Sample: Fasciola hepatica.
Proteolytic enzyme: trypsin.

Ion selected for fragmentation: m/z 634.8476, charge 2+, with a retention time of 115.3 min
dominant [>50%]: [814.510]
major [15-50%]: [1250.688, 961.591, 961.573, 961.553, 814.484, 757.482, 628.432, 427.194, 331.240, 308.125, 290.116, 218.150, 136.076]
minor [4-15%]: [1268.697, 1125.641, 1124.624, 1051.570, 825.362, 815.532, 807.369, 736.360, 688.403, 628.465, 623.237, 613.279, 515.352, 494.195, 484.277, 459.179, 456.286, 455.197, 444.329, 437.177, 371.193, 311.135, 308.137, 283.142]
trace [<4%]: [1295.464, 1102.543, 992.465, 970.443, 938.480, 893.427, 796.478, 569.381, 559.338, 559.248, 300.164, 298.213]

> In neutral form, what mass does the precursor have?
1267.681 Da [(m/z − 1.00728) × 2].

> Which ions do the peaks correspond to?
218.15 is y2 +AK, 331.24 is y3 +I, 515.35 is y5 +AL, 628.43 is y6 +L, 757.48 is y7 +E, 814.51 is y8 +G, 961.57 is y9 +F, 1124.62 is y10 +Y, 308.13 is b3 +GSY, 455.20 is b4 +F, 825.36 is b8, 938.48 is b9 +L, 796.48 is y8-H2O, 290.12 is b3-H2O, 437.18 is b4-H2O, 494.20 is b5-H2O, 623.24 is b6-H2O, 807.37 is b8-H2O, 1268.70 is p, 298.21 is LAL internal, 371.19 is GELA internal, 136.08 is immonium Y

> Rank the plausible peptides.
GSYFGELALIAK 0.99

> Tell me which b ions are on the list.
b3, b4, b8 and b9.